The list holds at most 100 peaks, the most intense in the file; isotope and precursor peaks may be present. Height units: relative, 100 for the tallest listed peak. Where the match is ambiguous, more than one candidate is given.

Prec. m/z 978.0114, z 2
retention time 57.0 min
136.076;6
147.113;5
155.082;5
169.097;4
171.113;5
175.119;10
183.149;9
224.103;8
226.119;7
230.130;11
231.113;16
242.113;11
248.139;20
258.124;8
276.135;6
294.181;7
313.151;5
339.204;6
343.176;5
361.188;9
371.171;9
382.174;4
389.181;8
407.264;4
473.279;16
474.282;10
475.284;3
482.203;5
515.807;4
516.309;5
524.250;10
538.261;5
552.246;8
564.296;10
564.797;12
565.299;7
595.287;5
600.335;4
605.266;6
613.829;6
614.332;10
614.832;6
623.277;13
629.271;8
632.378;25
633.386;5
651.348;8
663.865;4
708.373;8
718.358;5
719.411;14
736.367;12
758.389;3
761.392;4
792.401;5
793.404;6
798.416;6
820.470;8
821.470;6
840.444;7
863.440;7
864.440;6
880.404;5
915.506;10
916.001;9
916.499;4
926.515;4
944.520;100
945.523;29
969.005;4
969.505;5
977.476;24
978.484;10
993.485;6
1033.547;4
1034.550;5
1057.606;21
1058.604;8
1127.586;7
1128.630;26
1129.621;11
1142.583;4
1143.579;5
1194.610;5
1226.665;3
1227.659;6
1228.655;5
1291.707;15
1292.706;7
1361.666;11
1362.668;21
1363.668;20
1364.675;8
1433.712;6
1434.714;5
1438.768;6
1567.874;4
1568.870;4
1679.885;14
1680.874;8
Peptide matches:
* QFPGSFYALPQSPQLFK, high
Modifications: none
Monoisotopic mass: 1953.9989 Da
Precursor mass error: +4.8 ppm
Share of listed intensity explained: 46%
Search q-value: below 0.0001
Protein match: Aspartate--tRNA(Asp/Asn) ligase (aspS, Q0RRF5)
Neutral mass: 1954.008 Da
Interpreted peaks: y1 = 147.113, y2 = 294.181, y3 = 407.264, y5 = 632.378, y6 = 719.411, y8 = 944.520, y9 = 1057.606, y10 = 1128.630, y11 = 1291.707, y12 = 1438.768, y15 = 1679.885, y15²⁺ = 840.444, b2 = 276.135, y8-H2O = 926.515, b2-H2O = 258.124, b8-H2O = 880.404, b9-H2O = 993.485, a2 = 248.139, precursor-H2O²⁺ = 969.005, precursor-NH3²⁺ = 969.505, int PG = 155.082, int PGS-H2O = 224.103, int PQ = 226.119, int PGS = 242.113, int PQS = 313.151, int LPQ = 339.204, int FYA = 382.174, int FPGS = 389.181, int PQSPQ = 538.261, int PGSFY = 552.246, int PQSPQL = 651.348, imm. Y = 136.076, y5 isotope = 633.386, y8 isotope = 945.523, y9 isotope = 1058.604, y11 isotope = 1292.706
Apparently also in the isolation window: LGFRPEQLGEVVAVAPAC(cam)GLAGFDVGAAR (3+, m/z 976.51): b2 = 171.113, y1 = 175.119, b4 = 474.282, y8 = 792.401, y9 = 863.440, y11 = 1033.547, b10 = 1127.586, y14 = 1361.666

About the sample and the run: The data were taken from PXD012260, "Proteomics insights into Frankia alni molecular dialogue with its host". Species: Frankia alni ACN14a. Experimental condition: strain: ACN14a. For digestion, trypsin was used. The instrument used was Q Exactive.